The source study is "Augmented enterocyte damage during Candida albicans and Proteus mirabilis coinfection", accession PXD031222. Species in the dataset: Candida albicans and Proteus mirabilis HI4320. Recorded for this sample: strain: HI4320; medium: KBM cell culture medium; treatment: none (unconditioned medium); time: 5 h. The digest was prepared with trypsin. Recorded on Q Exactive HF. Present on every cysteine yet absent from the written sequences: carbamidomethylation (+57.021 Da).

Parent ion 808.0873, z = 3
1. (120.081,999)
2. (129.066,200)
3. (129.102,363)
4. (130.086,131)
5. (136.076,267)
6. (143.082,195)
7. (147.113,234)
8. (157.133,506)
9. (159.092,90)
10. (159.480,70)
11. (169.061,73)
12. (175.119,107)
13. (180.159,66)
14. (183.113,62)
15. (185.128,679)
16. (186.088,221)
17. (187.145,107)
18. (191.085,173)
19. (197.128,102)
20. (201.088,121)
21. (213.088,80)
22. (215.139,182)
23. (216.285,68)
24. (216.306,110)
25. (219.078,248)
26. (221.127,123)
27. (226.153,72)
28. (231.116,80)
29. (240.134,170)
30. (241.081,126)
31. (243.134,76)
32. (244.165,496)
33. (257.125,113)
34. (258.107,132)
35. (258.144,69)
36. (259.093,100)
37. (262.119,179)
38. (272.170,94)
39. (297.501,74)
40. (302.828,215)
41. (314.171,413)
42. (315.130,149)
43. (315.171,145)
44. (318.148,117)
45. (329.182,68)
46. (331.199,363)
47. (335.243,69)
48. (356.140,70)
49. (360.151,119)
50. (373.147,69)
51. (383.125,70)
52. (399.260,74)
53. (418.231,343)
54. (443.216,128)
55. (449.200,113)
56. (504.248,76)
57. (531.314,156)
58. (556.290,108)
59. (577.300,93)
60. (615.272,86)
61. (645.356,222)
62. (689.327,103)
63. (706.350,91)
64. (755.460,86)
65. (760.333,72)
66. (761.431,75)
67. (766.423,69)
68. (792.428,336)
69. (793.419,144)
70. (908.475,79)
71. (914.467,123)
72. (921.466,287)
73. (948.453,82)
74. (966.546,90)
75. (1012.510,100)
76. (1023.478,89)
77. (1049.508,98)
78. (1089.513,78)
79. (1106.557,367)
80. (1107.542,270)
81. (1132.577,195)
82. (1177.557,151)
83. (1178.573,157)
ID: LAEIEKETFALAGQEFNLSSPK [very strong, 99%]
Molecular formula: C109H172N26O36 | Calculated monoisotopic mass: 2421.2428 Da | Share of listed intensity explained: 62% | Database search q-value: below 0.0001 | Source protein: DNA polymerase I (polA, B4EZ66) | Position in protein: 566-587 | Organism: Proteus mirabilis
Ions assigned:
y1: 147.113
y2: 244.165
y3: 331.199
y4: 418.231
y5: 531.314
y6: 645.356
y7: 792.428
y8: 921.466
y9: 1049.508
y10: 1106.557
b2: 185.128
b3: 314.171
b5: 556.290
b8: 914.467
b10: 1132.577
y1-H2O: 129.102
y1-NH3: 130.086
y2-H2O: 226.153
y10-NH3: 1089.513
a2: 157.133
int. AG: 129.066
int. GQ: 186.088
int. AE: 201.088
int. EI-CO: 215.139
int. EK-H2O: 240.134
int. EI: 243.134
int. AGQ: 257.125
int. QE: 258.107
int. EK: 258.144
int. FN: 262.119
int. GQE: 315.130
int. AEIE: 443.216
int. ETFA: 449.200
int. EFNL: 504.248
Imm-F: 120.081